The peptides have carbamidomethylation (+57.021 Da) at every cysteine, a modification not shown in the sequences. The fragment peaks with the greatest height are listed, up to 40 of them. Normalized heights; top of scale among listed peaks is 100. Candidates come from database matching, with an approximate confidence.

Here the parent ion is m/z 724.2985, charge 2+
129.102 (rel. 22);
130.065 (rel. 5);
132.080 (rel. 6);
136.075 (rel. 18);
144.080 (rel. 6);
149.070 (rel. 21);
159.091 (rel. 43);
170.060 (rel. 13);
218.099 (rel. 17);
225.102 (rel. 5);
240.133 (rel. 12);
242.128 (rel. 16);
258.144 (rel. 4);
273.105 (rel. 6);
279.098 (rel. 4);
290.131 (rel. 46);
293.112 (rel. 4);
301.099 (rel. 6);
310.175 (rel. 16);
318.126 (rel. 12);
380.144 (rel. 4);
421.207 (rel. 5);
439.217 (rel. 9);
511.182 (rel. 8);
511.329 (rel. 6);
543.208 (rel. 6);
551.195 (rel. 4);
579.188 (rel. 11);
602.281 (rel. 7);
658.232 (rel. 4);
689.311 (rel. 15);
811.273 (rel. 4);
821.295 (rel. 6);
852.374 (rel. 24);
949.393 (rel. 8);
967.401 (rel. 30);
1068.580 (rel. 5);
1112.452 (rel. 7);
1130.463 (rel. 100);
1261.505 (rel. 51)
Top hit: WMYDYSYEKY 0.99
Mods: none; Formula: C70H86N12O20S; Bond coverage: 8 of 9; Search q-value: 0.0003; Neutral mass: 1446.582 Da; Order not fixed by the main ion series: K9-Y10
Ion assignments: imm. Y at 136.075 | imm. W at 159.091 | internal-EK-H2O at 240.133 | internal-EK at 258.144 | internal-YD at 279.098 | a2 at 290.131 | internal-YE at 293.112 | y2 at 310.175 | b2 at 318.126 | internal-SYE at 380.144 | y3-H2O at 421.207 | y3 at 439.217 | internal-YSYE at 543.208 | y4 at 602.281 | y5 at 689.311 | y6 at 852.374 | y7-H2O at 949.393 | y7 at 967.401 | y8-H2O at 1112.452 | y8 at 1130.463 | y9 at 1261.505

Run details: Sample details: organism: Homo sapiens infected with Mycobacterium bovis BCG; strain: THP-1; material: macrophage-like cells (PMA-differentiated); treatment: infection with BCG-GFP; extract: HLA class I-bound peptides (W6/32 immunoprecipitation); fraction: pooled odd HPLC fractions. The workflow contained no protease digestion step. The instrument was Orbitrap Fusion Lumos.